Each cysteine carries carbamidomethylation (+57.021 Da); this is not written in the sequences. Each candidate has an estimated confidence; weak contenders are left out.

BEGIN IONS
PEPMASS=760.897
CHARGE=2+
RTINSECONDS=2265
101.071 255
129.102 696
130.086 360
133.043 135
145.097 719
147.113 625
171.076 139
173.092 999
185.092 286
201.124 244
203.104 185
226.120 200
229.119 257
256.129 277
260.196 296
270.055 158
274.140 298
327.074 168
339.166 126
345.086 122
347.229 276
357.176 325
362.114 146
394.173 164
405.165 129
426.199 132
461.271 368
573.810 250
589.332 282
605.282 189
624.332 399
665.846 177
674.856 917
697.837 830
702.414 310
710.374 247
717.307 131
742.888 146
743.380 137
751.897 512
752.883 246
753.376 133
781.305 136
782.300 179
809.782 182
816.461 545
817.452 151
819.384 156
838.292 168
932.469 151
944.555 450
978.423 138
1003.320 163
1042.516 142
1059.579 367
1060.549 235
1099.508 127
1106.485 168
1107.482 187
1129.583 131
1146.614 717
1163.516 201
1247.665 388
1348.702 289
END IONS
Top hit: TATTSDKNLQNSLK
Estimated probability: 0.99
Chemical formula: C62H109N19O25 | Theoretical neutral mass: 1519.7842 Da | Backbone bonds with an ion: 13 of 13 | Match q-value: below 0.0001 | Observed mass: 1519.779 Da | Stretches of unproven order: none
Fragment annotation: 101.071: Q immonium | 129.102: y1-H2O | 130.086: y1-NH3 | 145.097: a2 | 147.113: y1 | 173.092: b2 | 185.092: int TT-H2O | 201.124: int SL | 203.104: int TT | 256.129: b3-H2O | 260.196: y2 | 274.140: b3 | 347.229: y3 | 357.176: b4-H2O | 461.271: y4 | 573.810: y10^2 | 589.332: y5 | 624.332: y11^2 | 665.846: y12-H2O^2 | 674.856: y12^2 | 702.414: y6 | 710.374: y13^2 | 751.897: parent-H2O^2 | 816.461: y7 | 819.384: b8 | 932.469: b9 | 944.555: y8 | 1042.516: b10-H2O | 1059.579: y9 | 1129.583: y10-NH3 | 1146.614: y10 | 1247.665: y11 | 1348.702: y12

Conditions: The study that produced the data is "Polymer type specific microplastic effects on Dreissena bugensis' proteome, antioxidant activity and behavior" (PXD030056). Sample species: Dreissena rostriformis bugensis. Conditions of this sample: material: digestive gland. Proteins were digested with trypsin. MS/MS acquired on Q Exactive HF-X.